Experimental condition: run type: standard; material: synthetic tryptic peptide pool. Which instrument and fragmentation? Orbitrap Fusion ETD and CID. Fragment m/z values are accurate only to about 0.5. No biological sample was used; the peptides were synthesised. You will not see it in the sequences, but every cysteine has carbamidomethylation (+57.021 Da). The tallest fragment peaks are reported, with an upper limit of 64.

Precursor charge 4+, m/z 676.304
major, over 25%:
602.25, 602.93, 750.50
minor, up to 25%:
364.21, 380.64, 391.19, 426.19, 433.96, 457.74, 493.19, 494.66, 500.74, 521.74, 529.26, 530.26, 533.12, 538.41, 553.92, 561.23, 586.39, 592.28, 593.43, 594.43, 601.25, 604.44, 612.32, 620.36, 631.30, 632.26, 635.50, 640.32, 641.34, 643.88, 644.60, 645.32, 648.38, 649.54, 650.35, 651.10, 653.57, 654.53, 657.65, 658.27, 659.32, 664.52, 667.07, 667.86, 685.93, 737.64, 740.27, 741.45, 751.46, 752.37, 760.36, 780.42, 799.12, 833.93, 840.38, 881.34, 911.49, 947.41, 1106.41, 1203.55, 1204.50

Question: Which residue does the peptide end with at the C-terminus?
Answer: Lysine, symbol K.

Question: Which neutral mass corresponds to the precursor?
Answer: 2701.187 Da, i.e. (m/z − 1.00728) × 4.

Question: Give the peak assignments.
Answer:
b9^2 or b13^3 457.74
y4 493.19
b14^3 500.74
b10^2 521.74
b11^2 586.39
y10^2 602.25
b12^2 650.35
y11^2 667.07
b13^2 685.93
b14-H2O^2 741.45
b14^2 750.50
b7 760.36
y7 881.34
y9 1106.41
y10 1203.55
y10 M+1 1204.50

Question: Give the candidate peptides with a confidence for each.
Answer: HLATHAEPGQEQAEPPQECVECGK
Confidence: firm, 99%

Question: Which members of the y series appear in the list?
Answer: y4, y7, y9, y10 and y11.

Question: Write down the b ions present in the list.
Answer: b7, b10, b11, b12, b13 and b14.

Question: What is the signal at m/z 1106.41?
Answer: The peak at m/z 1106.41 is the ion y9, which here means the last 9 residues (PQECVECGK), charge 1+.